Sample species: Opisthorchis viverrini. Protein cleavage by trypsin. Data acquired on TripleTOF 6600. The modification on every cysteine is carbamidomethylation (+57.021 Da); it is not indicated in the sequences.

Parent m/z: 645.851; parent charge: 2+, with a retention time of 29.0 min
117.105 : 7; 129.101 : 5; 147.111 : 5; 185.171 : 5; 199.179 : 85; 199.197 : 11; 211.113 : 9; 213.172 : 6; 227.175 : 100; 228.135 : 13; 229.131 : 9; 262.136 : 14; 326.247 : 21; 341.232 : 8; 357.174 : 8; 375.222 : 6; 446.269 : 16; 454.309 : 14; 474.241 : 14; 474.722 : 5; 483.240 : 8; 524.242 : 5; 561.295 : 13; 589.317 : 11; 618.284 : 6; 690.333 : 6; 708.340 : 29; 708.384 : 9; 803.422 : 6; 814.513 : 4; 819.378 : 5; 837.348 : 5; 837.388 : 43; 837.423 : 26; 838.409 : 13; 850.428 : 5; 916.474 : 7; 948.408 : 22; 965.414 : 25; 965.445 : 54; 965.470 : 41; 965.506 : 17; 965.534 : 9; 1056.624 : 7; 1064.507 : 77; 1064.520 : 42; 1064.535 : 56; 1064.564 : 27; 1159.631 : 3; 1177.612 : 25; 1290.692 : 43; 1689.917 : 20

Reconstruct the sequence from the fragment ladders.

For precursor m/z 645.851 and charge 2+: neutral mass 1289.687 Da.

Starting from water plus a proton (19.018), the y series reads from the C-terminus:
y1 147.111: +128.093 = K
y2 262.136: +115.025 = D
y3 375.222: +113.086 = L/I
y4 446.269: +71.047 = A
y5 561.295: +115.026 = D
y7 837.388: +276.093 = maybe E + F, or E + M(+15.99); order not shown
y9 1064.520: +227.132 = maybe A + R, or L/I + N, or Q + V; order not shown
y10 1177.612: +113.092 = L/I
Remaining mass between the last y ion and MH+: 113.08 = L/I

b ladder as read from the N-terminus, with a proton (1.007) as the base:
b2 227.175: +226.168 = a mass that would fit L/I + L/I
b3 326.247: +99.072 = V
b4 454.309: +128.062 = Q
b 916.474: +462.165 = a gap, left open
Taking water and the last b ion from MH+ leaves 356.21 = a gap, left open

The steps fix LLVQ[gap 276.093]DALDK, where a mass stands for residues that they leave open. Read L as L or I.

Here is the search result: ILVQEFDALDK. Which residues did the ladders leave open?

The gap of 276.093 is EF, calculated 276.111.
The whole peptide comes to 1289.687 Da, against 1289.687 measured.

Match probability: 98%
Fragment annotation:
b2 227.18
a2 199.18
parent 1290.69
y7 837.39
y9 1064.52
y8 965.47
y10 1177.61
b3 326.25
y4 446.27
y2 262.14
b4 454.31
y5 561.30
internal-VQ 228.14
y10(2+) 589.32
y8(2+) 483.24
b8 916.47
y3 375.22
y6-18 690.33
y7-18 819.38
y1-18 129.10
y1 147.11
y8-17(2+) 474.72